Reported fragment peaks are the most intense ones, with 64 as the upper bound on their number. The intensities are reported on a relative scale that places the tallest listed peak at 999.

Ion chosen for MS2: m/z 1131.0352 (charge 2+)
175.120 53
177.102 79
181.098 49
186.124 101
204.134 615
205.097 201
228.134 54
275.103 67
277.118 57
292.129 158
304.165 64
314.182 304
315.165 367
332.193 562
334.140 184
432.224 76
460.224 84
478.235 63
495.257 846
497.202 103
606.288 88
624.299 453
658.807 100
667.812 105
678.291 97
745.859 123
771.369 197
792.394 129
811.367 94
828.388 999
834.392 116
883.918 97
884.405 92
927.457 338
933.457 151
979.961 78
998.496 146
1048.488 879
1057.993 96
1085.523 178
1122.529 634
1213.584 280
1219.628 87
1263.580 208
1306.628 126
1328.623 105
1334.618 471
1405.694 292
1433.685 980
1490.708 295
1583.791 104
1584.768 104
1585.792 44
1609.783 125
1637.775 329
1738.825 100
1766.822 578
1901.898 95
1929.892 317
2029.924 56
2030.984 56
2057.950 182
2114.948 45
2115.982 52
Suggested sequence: FGVQMDRVDQSAVGFEYQGK
ID confidence: 99%
PTMs: none
Molecular formula: C99H149N27O32S
Error: -1.1 ppm
Matched intensity: 94%
Backbone bonds with an ion: 17 of 19
From protein: Src substrate cortactin (Cttn, Q60598)
Residues: 125-144
Organism: Mus musculus
Observed mass: 2260.056 Da
Peak annotations:
y2: 204.134
y3: 332.193
y4: 495.257
y5: 624.299
y6: 771.369
y7: 828.388
y8: 927.457
y9: 998.496
y10: 1085.523
y11: 1213.584
y12: 1328.623
y14: 1583.791
y14^2: 792.394
b2: 205.097
b3: 304.165
b4: 432.224
b6: 678.291
b7: 834.392
b8: 933.457
b9: 1048.488
b11: 1263.580
b12: 1334.618
b12^2: 667.812
b13: 1433.685
b14: 1490.708
b14^2: 745.859
b15: 1637.775
b16: 1766.822
b16^2: 883.918
b17: 1929.892
b18: 2057.950
b19: 2114.948
b19^2: 1057.993
y2-18: 186.124
y3-18: 314.182
y3-17: 315.165
y4-17: 478.235
y5-18: 606.288
y7-17: 811.367
b12-18^2: 658.807
a2: 177.102
a12: 1306.628
a13: 1405.694
a15: 1609.783
a16: 1738.825
a17: 1901.898
parent-17^2: 1122.529
int(VQ): 228.134
int(FE): 277.118
int(YQ): 292.129
int(GFE): 334.140
int(GFEY): 497.202

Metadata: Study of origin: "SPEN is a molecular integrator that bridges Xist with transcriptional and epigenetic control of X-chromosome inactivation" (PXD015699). Sample species: Mus musculus. Sample conditions: material: nuclear extract; extract: GFP-trap immunoprecipitate. Proteolysis was carried out with trypsin. For these measurements the instrument was Q Exactive HF-X and fragmentation was done by HCD.